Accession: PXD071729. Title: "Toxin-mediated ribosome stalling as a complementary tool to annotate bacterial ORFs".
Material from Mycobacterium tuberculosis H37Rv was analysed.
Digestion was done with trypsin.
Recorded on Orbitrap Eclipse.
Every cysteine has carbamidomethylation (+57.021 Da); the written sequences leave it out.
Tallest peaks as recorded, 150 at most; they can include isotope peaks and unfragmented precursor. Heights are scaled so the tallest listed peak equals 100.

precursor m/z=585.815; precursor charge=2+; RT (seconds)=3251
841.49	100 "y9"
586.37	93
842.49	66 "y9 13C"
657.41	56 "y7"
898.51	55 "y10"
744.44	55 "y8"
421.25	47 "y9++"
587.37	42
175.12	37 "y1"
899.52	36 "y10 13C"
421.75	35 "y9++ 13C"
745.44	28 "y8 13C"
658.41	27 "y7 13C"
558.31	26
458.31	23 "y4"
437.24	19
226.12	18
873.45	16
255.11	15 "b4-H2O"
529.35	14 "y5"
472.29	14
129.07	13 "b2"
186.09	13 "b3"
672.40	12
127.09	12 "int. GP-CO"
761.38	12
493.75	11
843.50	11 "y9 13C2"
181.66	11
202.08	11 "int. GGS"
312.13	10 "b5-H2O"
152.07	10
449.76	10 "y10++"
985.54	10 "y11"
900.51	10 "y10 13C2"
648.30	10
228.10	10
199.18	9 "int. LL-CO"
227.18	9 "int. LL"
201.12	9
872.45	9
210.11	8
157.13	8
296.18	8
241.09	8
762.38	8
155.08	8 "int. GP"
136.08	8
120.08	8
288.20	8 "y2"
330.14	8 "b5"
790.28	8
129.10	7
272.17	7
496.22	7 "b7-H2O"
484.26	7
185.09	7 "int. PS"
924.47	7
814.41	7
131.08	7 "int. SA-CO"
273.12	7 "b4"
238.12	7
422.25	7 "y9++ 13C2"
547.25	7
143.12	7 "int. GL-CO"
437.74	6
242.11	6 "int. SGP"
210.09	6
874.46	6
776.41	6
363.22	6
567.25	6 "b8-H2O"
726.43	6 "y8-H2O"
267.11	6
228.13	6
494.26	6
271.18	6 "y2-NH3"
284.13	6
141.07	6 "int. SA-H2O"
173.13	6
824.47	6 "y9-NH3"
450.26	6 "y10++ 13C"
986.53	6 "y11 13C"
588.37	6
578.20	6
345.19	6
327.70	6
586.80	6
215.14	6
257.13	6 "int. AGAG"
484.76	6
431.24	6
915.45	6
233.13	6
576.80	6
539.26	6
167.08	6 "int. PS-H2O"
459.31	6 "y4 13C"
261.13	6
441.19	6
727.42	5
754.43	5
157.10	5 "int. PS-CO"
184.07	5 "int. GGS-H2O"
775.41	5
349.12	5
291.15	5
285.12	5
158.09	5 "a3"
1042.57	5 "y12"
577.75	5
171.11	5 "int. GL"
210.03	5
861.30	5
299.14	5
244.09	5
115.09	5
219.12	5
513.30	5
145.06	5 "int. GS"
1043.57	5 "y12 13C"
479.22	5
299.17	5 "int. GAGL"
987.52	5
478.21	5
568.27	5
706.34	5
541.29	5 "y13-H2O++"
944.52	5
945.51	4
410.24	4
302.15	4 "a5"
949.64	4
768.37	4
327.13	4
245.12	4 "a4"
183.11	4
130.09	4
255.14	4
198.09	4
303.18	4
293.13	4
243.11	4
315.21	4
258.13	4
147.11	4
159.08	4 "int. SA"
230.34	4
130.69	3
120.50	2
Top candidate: AGGSGPSAGAGLLR (confident, 99%)
Chemical formula: C48H83N17O17
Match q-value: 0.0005
Protein: PPE family immunomodulator PPE68 (PPE68, P9WHW9)
Protein positions: 266-279
Species: Mycobacterium tuberculosis
Termini: one end was not made by the enzyme